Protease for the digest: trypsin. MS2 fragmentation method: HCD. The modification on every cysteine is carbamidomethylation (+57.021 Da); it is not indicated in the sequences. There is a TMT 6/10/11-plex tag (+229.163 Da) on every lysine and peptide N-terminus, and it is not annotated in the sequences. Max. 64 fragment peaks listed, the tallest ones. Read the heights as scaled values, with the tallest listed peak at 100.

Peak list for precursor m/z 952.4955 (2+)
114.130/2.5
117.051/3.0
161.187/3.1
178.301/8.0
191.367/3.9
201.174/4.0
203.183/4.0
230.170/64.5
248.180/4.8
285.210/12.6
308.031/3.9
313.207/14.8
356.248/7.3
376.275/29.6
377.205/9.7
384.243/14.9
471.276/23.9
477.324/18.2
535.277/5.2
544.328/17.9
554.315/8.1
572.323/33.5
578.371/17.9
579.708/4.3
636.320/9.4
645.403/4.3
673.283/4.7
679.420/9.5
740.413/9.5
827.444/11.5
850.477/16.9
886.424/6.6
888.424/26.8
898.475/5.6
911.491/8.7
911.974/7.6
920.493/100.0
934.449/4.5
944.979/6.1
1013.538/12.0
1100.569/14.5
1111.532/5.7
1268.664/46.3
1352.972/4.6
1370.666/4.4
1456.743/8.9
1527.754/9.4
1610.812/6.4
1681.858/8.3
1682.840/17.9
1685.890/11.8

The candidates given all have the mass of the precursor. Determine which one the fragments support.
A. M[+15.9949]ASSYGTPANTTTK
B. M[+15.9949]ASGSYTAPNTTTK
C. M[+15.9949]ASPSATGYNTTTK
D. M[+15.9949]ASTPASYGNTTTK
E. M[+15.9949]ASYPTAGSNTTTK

The answer is M[+15.9949]ASTPASYGNTTTK, option D.

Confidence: 99%
Fragment matches:
- 230.170: tag ion
- 376.275: y(1)
- 377.205: b(1)
- 384.243: b(2)-CH4SO
- 471.276: b(3)-CH4SO
- 477.324: y(2)
- 535.277: b(3)
- 572.323: b(4)-CH4SO
- 578.371: y(3)
- 636.320: b(4)
- 679.420: y(4)
- 740.413: b(6)-CH4SO
- 827.444: b(7)-CH4SO
- 850.477: y(6)
- 920.493: p-CH4SO 2+
- 1013.538: y(7)
- 1100.569: y(8)
- 1111.532: b(9)
- 1268.664: y(10)
- 1456.743: y(12)